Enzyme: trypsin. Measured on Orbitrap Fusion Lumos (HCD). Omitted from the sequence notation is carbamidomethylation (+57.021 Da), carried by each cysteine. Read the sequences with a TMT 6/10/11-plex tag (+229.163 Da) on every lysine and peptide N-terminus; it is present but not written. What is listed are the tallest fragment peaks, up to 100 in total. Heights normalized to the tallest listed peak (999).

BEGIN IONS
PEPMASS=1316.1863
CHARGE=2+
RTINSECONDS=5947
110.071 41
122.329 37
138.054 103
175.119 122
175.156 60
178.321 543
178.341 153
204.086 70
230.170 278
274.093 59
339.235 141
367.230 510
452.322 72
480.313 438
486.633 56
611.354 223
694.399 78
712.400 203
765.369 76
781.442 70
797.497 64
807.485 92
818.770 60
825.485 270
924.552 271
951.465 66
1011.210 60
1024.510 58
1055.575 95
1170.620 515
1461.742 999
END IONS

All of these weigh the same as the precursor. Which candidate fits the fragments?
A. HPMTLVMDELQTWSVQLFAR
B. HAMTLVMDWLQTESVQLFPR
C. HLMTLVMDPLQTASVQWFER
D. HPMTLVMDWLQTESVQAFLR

C

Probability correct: 99%
Peak assignments: 110.071 is imm(H); 175.119 is y1; 230.170 is cleaved tag; 339.235 is a1; 367.230 is b1; 452.322 is a2; 480.313 is b2; 611.354 is b3; 712.400 is b4; 765.369 is y5; 825.485 is b5; 924.552 is b6; 951.465 is y7; 1170.620 is b8; 1461.742 is y12